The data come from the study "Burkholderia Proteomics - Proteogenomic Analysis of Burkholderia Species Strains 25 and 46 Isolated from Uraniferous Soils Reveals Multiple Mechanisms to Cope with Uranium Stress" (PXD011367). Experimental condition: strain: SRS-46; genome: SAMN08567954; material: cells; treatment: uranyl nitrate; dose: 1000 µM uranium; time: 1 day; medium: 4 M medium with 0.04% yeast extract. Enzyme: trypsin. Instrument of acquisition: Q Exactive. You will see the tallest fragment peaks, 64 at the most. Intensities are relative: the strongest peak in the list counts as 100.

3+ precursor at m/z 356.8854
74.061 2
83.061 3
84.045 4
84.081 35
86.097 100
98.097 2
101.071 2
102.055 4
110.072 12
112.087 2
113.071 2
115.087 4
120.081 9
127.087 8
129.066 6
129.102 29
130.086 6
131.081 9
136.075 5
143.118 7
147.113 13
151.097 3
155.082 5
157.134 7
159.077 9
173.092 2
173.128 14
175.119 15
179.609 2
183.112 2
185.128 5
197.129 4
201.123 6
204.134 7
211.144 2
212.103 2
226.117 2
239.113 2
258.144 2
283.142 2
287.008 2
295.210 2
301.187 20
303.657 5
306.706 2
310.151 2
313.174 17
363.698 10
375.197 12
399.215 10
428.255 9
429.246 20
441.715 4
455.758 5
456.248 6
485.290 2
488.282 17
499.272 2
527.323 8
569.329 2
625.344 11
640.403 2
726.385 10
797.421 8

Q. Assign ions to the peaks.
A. 147.113: y1; 74.061: y1(2+); 204.134: y2; 301.187: y3; 151.097: y3(2+); 179.609: y4(2+); 429.246: y5; 485.290: y10(2+); 527.323: b5; 640.403: b6; 129.102: y1-18; 130.086: y1-17; 211.144: b2-17; 212.103: int GPG; 226.117: int AGP; 283.142: int AGPG; 84.045: Imm-E-18; 84.081: Imm-K-17; 86.097: Imm-L/I; 102.055: Imm-E

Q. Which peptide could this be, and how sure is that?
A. VKELGLAGPGK
P(correct): 0.99
Looks chimeric with: ASLATHIAER (3+, m/z 356.86): 159.077: b2; 175.119: y1; 375.197: y3; 488.282: y4; 625.344: y5; 726.385: y6; 797.421: y7